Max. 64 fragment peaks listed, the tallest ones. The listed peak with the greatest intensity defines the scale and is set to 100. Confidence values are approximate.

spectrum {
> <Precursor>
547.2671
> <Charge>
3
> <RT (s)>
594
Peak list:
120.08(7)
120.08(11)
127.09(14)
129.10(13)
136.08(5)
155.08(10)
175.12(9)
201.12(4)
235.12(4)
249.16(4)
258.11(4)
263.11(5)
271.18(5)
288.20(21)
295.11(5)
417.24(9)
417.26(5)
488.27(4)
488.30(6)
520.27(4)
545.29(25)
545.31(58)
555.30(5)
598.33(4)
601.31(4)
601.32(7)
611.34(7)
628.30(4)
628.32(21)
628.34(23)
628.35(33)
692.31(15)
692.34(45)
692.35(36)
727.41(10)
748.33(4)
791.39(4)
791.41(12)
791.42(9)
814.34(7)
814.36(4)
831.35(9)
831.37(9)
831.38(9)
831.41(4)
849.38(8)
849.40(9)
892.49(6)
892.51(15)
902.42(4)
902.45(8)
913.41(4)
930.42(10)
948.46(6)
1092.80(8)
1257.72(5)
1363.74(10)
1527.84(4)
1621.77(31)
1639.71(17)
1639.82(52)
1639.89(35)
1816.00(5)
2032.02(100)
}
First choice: FDKEGNGTVM(ox)GAEIR
Certainty: 50%
Could also be: FDKEGNGTVM(ox)GAELR - 50%
These differ only by I and L, which have the same mass.
Fragment annotation (best match): 175.12 = y(1), 258.11 = int(GAE), 263.11 = b(2), 271.18 = y(2)-NH3, 288.20 = y(2), 417.24 = y(3), 488.27 = y(4), 545.31 = y(5), 628.35 = y(6)-CH4SO, 692.34 = y(6), 727.41 = y(7)-CH4SO, 748.33 = b(7), 791.41 = y(7), 831.37 = b(8)-H2O, 849.38 = b(8), 930.42 = b(9)-H2O, 948.46 = b(9)

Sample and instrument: Taxonomy: Homo sapiens. Recorded for this sample: run type: fraction series; strain: IHW09090; material: HLA-homozygous B lymphoblastoid cells; medium: RPMI with 15% fetal bovine serum and sodium pyruvate; extract: HLA-DQ-bound peptides (SPVL3 antibody affinity eluate); fraction: RP-HPLC fraction 18. Undigested sample; no protease applied. Acquired on TripleTOF 5600.